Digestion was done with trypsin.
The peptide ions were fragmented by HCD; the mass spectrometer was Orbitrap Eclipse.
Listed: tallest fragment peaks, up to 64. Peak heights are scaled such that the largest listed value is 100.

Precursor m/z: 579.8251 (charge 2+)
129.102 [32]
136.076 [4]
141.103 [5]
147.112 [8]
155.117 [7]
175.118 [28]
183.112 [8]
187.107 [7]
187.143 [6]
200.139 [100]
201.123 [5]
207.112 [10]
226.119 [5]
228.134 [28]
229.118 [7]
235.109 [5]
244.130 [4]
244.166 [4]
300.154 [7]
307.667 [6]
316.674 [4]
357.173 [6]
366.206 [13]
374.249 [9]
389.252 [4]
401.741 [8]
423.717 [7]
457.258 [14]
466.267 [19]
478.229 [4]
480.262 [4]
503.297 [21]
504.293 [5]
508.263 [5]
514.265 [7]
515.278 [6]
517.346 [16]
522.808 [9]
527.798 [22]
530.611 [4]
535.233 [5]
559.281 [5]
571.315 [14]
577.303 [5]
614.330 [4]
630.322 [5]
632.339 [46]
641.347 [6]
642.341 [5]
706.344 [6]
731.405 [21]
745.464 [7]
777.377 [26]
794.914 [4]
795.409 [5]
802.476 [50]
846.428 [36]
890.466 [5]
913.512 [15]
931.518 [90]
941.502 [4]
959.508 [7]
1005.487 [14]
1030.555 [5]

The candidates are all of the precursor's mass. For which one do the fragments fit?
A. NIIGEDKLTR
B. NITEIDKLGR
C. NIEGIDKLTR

NIEGIDKLTR, labeled C.

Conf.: 99%
Fragment annotation:
y1 175.118
a2 200.139
internal ID-28 201.123
b2 228.134
internal ID 229.118
internal DK 244.130
internal IEG 300.154
b3 357.173
y3 389.252
y7^2 401.741
y8-18^2 457.258
y8^2 466.267
y4 517.346
y9^2 522.808
precursor-17^2 571.315
y6 745.464
y7 802.476
y8-18 913.512
y8 931.518
Likely also present: FSDKVEAIDVEEAKR [z=3] - b2 235.109, y3 374.249, b4 478.229, y5 632.339, b6 706.344, y6 731.405, b7 777.377, y7 846.428, b8 890.466, y8 959.508, b9 1005.487, y9 1030.555